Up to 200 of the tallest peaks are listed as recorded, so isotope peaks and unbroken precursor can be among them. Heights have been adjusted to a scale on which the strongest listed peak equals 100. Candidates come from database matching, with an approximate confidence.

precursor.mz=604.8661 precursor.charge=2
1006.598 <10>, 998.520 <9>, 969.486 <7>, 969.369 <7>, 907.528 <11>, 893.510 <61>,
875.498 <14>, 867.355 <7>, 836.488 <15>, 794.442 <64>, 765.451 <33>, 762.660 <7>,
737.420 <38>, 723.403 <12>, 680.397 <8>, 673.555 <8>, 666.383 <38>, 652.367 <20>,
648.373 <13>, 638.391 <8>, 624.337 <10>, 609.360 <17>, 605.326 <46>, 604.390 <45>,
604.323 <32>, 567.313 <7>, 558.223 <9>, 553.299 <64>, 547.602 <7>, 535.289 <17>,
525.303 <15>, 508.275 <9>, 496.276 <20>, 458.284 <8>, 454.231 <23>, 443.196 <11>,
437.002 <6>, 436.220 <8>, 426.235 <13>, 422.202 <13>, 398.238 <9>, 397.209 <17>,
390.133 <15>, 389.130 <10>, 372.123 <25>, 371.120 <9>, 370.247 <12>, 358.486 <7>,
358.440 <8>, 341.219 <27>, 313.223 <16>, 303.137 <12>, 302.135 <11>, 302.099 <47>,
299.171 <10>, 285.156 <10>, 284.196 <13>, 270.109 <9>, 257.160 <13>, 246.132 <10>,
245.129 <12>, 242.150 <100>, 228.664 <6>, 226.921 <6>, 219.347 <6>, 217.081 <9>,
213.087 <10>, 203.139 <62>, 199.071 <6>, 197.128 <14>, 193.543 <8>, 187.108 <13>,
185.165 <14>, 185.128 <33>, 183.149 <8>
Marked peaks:
  203.14 y2 +AL
  242.15 b3 +GAI
  341.22 b4 +V
  398.24 b5 +G
  723.40 b8 +PDL
  794.44 b9 +A
  893.51 b10 +V
  1006.60 b11 +L
  185.13 y2-H2O
  875.50 b10-H2O
  313.22 a4
  370.25 a5
  270.11 internal GPD
  284.20 internal AIV
  397.21 internal PDLA
  496.28 internal PDLAV
  609.36 internal PDLAVL
ID: GAIVGPDLAVLAL, near certain
Theoretical neutral mass: 1207.7176 Da; Precursor mass error: +0.0 ppm; Explained intensity: 36%; Bond coverage: 7 of 12; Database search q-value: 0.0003; Source protein: Small ribosomal subunit protein eS6A (RPS6A, P0CX37); Location: 99-111; Organism: Saccharomyces cerevisiae; Neutral mass: 1207.718 Da; Order taken from the database: G1-I3, P6-L8, A12-L13

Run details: The sample was sourced from Saccharomyces cerevisiae. The proteins underwent trypsin digestion. Tandem mass spectra were obtained on Orbitrap Fusion Lumos. Fragment peaks have been charge-reduced to 1+ wherever their charge could be determined.